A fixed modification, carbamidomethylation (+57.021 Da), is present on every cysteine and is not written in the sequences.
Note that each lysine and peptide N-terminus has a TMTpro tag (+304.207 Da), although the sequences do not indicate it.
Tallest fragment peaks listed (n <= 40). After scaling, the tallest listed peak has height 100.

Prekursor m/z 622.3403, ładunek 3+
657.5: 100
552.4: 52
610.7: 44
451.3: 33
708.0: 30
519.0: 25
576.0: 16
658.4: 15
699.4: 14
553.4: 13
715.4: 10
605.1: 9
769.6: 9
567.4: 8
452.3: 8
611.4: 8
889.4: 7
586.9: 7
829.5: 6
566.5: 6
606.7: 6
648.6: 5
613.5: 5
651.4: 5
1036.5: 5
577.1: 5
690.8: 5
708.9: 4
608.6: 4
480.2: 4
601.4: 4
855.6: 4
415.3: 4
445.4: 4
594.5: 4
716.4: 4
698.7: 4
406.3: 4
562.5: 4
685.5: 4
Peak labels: y1 +K = 451.3, y2 +T = 552.4, y3 +Y = 715.4, y4 +N = 829.5, y4 2+ = 415.3, b6 = 889.4, b6 2+ = 445.4, b7 +F = 1036.5, b7 2+ = 519.0, b8 2+ +N = 576.0, b9 2+ +Y = 657.5, b10 2+ +T = 708.0, y1 iso1 = 452.3, y2 iso1 = 553.4, y3 iso1 = 716.4
Sequences that fit:
* LGNADNFNYTK, confident
PTMs: only the fixed ones; Formula: C71[13C]14H131N17[15N]4O25; Explained intensity: 63%; Protein's organism: Homo sapiens; Order not shown by the fragments: L1-N6

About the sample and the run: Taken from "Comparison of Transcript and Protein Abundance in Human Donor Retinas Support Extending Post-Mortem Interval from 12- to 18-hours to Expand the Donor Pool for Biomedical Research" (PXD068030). Sample species: Homo sapiens. The protease used was trypsin. Spectra were acquired by CID fragmentation; the instrument was Orbitrap Eclipse. MS2 resolution: low (0.5 m/z tolerance).